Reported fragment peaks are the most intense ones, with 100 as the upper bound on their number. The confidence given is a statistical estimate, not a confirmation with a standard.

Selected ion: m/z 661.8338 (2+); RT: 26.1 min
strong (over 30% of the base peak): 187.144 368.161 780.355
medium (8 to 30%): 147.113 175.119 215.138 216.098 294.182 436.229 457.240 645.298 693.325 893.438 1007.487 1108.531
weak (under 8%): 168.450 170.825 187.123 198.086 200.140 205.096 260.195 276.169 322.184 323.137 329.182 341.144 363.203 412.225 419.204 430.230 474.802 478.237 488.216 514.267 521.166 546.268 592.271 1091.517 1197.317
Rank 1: TITNISTNDCIK (confidence 0.99)
Mods: none
Molecular formula: C54H95N15O21S
Calculated monoisotopic mass: 1321.6548 Da
Precursor mass error: -1.3 ppm
Measured neutral mass: 1321.653 Da
Order taken from the database: T1-I2
Peak identities: y1+ 147.11, a2+ 187.14, TN-H2O internal 198.09, b2+ 215.14, TN internal 216.10, y2+ 260.20, ITN internal 329.18, y3+ 363.20, b4-H2O+ 412.23, b4+ 430.23, y4+ 478.24, y5+ 592.27, y6+ 693.33, y7+ 780.36, y8+ 893.44, y9+ 1007.49, y10-NH3+ 1091.52, y10+ 1108.53

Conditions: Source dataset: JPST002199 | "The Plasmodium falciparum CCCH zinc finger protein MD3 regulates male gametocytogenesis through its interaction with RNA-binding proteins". Conditions of this sample: organism: Plasmodium falciparum. The sample was digested using trypsin. Frag. method: HCD.